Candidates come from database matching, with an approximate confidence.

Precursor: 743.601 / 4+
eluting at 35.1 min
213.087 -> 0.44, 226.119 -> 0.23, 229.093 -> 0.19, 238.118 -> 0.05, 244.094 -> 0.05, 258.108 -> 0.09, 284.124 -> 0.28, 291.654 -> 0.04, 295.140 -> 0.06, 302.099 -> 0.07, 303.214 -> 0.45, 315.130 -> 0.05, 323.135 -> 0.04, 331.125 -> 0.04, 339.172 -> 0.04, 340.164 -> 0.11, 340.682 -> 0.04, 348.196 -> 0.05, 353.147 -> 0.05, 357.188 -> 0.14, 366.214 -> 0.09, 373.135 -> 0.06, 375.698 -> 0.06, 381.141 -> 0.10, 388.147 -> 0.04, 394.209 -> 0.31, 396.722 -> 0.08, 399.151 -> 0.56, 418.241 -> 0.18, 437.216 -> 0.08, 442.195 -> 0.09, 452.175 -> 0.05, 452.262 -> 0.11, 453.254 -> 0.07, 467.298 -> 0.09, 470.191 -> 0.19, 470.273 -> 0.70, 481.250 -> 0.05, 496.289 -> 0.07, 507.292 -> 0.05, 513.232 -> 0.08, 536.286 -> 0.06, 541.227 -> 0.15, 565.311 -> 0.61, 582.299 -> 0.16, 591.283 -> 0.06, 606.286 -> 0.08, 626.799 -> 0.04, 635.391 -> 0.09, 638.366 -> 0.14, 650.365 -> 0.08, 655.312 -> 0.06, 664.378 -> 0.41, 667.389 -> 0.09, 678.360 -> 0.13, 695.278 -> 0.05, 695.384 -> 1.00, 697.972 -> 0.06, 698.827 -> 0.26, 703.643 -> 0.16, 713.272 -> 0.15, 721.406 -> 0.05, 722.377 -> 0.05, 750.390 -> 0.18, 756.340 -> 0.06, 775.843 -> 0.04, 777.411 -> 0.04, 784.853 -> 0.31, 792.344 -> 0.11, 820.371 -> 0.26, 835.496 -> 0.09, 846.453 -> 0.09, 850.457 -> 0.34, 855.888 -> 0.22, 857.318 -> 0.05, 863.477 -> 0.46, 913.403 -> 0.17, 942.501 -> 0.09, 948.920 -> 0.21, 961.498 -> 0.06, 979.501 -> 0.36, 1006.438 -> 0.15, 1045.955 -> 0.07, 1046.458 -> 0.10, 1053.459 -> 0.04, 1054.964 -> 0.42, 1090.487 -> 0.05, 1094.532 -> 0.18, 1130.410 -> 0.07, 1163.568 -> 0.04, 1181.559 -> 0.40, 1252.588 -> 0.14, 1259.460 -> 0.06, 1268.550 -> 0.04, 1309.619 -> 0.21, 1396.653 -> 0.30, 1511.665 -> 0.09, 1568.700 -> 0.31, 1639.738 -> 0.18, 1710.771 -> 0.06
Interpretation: [Carbamidomethyl]-GNKIPAGPAPDADAAGDSGASDEWVFDRK
Reliability: likely, 70%
Precursor neutral mass: 2970.375 Da
Ions assigned: 695.38 b7 | 470.27 b4 | 565.31 y4 | 399.15 int. PDAD | 863.48 b9 | 303.21 y2 | 213.09 int. PD | 1054.96 y20^2+ | 664.38 y5 | 1181.56 y9 | 979.50 y7 | 850.46 y6 | 784.85 y14^2+ | 1568.70 y14 | 394.21 int. PAGPA | 1396.65 y12 | 284.12 int. APD | 820.37 y15^2+ | 698.83 y12^2+ | 226.12 int. PAG | 855.89 y16^2+ | 948.92 y18^2+ | 1309.62 y11 | 229.09 b2 | 470.19 int. PDADA | 1639.74 y15 | 1094.53 y8 | 418.24 y3 | 913.40 y17^2+ | 703.64 y20^3+ | 541.23 int. PDADAA | 1006.44 y19^2+ | 638.37 b6 | 357.19 b3 | 1252.59 y10 | 678.36 b7-17 | 452.26 b4-18 | 340.16 b3-17 | 1046.46 y20-17^2+ | 258.11 int. ADA | 667.39 a7 | 1511.67 y13 | 846.45 b9-17 | 396.72 b8^2+ | 437.22 y11^3+ | 302.10 int. DAD | 1045.96 y20-18^2+ | 655.31 y11^2+ | 373.14 int. DADA | 591.28 y9^2+ | 1710.77 y16 | 961.50 y7-18 | 756.34 y13^2+ | 315.13 int. DAAG | 348.20 b7^2+ | 244.09 int. AGD | 1090.49 y21^2+ | 481.25 y7-18^2+ | 331.13 int. AGDS | 775.84 y14-18^2+ | 626.80 y10^2+

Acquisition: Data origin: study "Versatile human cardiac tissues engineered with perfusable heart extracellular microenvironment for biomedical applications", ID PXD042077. Biological source: Sus scrofa domesticus. Sample details: material: decellularized heart extracellular matrix hydrogel. Digested with trypsin. The fragmentation method was HCD, and the measurements were made on Q Exactive HF.